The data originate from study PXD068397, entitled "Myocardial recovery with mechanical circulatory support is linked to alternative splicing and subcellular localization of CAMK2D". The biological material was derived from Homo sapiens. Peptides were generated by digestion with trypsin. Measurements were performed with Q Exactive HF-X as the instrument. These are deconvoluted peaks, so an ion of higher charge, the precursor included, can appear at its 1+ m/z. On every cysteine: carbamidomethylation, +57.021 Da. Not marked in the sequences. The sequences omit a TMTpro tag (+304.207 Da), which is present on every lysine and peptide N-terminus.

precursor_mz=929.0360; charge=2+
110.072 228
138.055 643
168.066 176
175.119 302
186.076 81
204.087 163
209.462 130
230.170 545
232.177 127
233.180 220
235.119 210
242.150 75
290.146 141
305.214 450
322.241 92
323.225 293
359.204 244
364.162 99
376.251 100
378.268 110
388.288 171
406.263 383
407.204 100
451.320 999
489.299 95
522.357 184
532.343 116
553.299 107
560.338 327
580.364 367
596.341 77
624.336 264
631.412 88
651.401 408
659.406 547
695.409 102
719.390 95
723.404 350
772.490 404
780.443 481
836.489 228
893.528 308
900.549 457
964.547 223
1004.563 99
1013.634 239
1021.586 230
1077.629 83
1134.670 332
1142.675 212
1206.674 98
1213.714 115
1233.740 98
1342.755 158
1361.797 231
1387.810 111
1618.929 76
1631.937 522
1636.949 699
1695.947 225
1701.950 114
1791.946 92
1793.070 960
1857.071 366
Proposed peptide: TM(+15.99)AVLQIEAEK - almost certain
Mass error: +0.0 ppm
Share of listed intensity explained: 54%
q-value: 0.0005
Order taken from the database: none
Ion assignments:
110.072 228 ?
138.055 643 ?
168.066 176 ?
175.119 302 ?
186.076 81 ?
204.087 163 ?
209.462 130 ?
230.170 545 ?
232.177 127 ?
233.180 220 ?
235.119 210 ?
242.150 75 ?
290.146 141 ?
305.214 450 cleaved tag
322.241 92 ?
323.225 293 ?
359.204 244 ?
364.162 99 ?
376.251 100 ?
378.268 110 a1
388.288 171 ?
406.263 383 b1
407.204 100 ?
451.320 999 y1
489.299 95 b2-CH4SO
522.357 184 ?
532.343 116 ?
553.299 107 b2
560.338 327 b3-CH4SO
580.364 367 y2
596.341 77 a3
624.336 264 b3
631.412 88 ?
651.401 408 y3
659.406 547 b4-CH4SO
695.409 102 a4
719.390 95 ?
723.404 350 b4
772.490 404 b5-CH4SO
780.443 481 y4
836.489 228 b5
893.528 308 y5
900.549 457 b6-CH4SO
964.547 223 b6
1004.563 99 y6-NH3
1013.634 239 b7-CH4SO
1021.586 230 y6
1077.629 83 b7
1134.670 332 y7
1142.675 212 b8-CH4SO
1206.674 98 b8
1213.714 115 b9-CH4SO
1233.740 98 y8
1342.755 158 b10-CH4SO
1361.797 231 ?
1387.810 111 y10-CH4SO
1618.929 76 ?
1631.937 522 ?
1636.949 699 ?
1695.947 225 ?
1701.950 114 ?
1791.946 92 ?
1793.070 960 ?
1857.071 366 precursor